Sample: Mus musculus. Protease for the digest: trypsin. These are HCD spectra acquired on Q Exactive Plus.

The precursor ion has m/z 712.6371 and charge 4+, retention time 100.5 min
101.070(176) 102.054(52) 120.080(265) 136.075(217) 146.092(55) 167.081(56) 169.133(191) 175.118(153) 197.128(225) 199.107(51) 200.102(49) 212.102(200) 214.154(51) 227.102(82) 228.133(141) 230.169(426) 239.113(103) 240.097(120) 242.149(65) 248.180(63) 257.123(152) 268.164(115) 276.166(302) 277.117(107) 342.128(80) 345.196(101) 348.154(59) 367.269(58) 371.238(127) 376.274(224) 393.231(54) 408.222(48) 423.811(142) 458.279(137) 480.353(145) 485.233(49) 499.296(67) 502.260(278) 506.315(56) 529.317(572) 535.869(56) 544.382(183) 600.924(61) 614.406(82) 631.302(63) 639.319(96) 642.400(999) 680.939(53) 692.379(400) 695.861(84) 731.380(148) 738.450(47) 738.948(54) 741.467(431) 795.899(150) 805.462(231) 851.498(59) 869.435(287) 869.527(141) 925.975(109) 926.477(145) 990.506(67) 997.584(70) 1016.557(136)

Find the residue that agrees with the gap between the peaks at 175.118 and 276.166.
The step is 101.048; threonine (T) has residue mass 101.048 and matches it.

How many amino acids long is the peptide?
20 residues.

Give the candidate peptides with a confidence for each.
(tmt)-DIALVQQLFEALC(cam)K(tmt)EEPETR
Assignment confidence: 99%

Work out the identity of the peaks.
m/z 101.070: Q immonium
m/z 102.054: E immonium
m/z 120.080: F immonium
m/z 175.118: y1
m/z 199.107: internal EP-CO
m/z 214.154: internal QL-CO
m/z 227.102: internal EP
m/z 228.133: internal VQ
m/z 230.169: whole tag
m/z 242.149: internal QL
m/z 257.123: internal QQ
m/z 276.166: y2
m/z 277.117: internal FE
m/z 345.196: b1
m/z 348.154: internal FEA
m/z 458.279: b2
m/z 485.233: y4-NH3
m/z 502.260: y4
m/z 529.317: b3
m/z 614.406: a4
m/z 631.302: y5
m/z 639.319: y8²⁺
m/z 642.400: b4
m/z 695.861: y9²⁺
m/z 731.380: y10²⁺
m/z 741.467: b5
m/z 795.899: y11²⁺
m/z 869.435: y12²⁺
m/z 869.527: b6
m/z 925.975: y13²⁺
m/z 926.477: y13²⁺ isotope
m/z 997.584: b7

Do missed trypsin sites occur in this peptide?
The number of missed sites is 1: after K14.

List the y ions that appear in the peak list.
y1, y2, y4, y5, y8, y9, y10, y11, y12 and y13.